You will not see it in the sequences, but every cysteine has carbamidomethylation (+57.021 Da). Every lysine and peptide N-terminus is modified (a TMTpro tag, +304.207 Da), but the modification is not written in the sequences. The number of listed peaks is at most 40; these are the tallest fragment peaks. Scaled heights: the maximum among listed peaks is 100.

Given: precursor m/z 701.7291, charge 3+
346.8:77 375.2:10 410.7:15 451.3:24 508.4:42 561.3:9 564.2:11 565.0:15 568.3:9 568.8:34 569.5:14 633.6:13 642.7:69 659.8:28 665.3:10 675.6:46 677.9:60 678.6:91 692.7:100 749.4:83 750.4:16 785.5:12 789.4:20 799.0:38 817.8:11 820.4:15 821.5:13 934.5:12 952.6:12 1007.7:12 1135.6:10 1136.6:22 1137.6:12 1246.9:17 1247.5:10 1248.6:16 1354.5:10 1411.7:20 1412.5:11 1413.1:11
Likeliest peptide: LFSNLQEFAGPSGK - firm
Monoisotopic mass: 2102.1657 Da
Error: -0.1 ppm
Identified fragments:
346.8 77 y4(2+)
375.2 10 y5(2+)
410.7 15 y6(2+)
451.3 24 y1
508.4 42 y2
561.3 9 none
564.2 11 none
565.0 15 none
568.3 9 none
568.8 34 b7(2+)
569.5 14 none
633.6 13 b8-18(2+)
642.7 69 b8(2+)
659.8 28 none
665.3 10 none
675.6 46 none
677.9 60 b9(2+)
678.6 91 none
692.7 100 none
749.4 83 y5
750.4 16 y5 isotope
785.5 12 none
789.4 20 b12-18(2+)
799.0 38 none
817.8 11 b13-18(2+)
820.4 15 y6
821.5 13 none
934.5 12 none
952.6 12 none
1007.7 12 b6
1135.6 10 none
1136.6 22 b7
1137.6 12 b7 isotope
1246.9 17 none
1247.5 10 none
1248.6 16 none
1354.5 10 b9
1411.7 20 b10
1412.5 11 b10 isotope
1413.1 11 none

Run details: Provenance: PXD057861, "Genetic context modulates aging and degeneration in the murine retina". The sample comes from Mus musculus. Recorded for this sample: material: retina; mixed conditions: nine mouse strains at 4, 12 and 18 months, both sexes, plus pooled carrier channel. Protease for the digest: trypsin. The spectra come from Orbitrap Eclipse, and fragmentation was by CID. Fragments were measured at unit resolution, so match them within 0.5 m/z.